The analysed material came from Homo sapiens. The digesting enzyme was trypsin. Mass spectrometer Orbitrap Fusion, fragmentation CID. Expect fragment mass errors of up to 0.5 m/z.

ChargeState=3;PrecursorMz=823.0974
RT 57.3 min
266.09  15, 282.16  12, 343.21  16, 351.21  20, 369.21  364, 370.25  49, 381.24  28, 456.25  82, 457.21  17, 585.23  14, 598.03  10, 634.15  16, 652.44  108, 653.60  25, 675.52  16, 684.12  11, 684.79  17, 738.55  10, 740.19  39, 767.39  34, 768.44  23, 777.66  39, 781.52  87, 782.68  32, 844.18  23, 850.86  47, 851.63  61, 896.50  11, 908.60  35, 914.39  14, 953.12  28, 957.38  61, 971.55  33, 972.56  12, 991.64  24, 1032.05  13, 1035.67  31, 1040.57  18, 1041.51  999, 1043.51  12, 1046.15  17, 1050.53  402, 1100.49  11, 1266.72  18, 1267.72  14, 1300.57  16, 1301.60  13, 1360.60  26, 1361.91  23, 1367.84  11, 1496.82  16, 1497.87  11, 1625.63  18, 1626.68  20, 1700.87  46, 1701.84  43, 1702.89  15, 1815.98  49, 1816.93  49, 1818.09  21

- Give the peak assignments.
  369.21 y3, 767.39 y7, 971.55 y9, 844.18 y15²⁺, 456.25 b2, 781.52 b5, 1266.72 b9, 1367.84 b10, 1496.82 b11, 777.66 b12²⁺, 1700.87 b13, 850.86 b13²⁺, 1050.53 b17²⁺, 351.21 y3-H2O, 991.64 b16-H2O²⁺, 1041.51 b17-H2O²⁺, 652.44 b4 or y6, 370.25 y3+i, 457.21 b2+i, 782.68 b5+i, 972.56 y9+i, 1267.72 b9+i, 1497.87 b11+i, 1701.84 b13+i

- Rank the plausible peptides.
  [TMT6plex]-LLPVEPC[Carbamidomethyl]DLTEGFDPSVPPR
Confidence: 99%

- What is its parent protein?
  Gem-associated protein 2 (GEMIN2, O14893), residues 28 to 47.

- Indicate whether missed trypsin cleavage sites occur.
  Zero missed sites.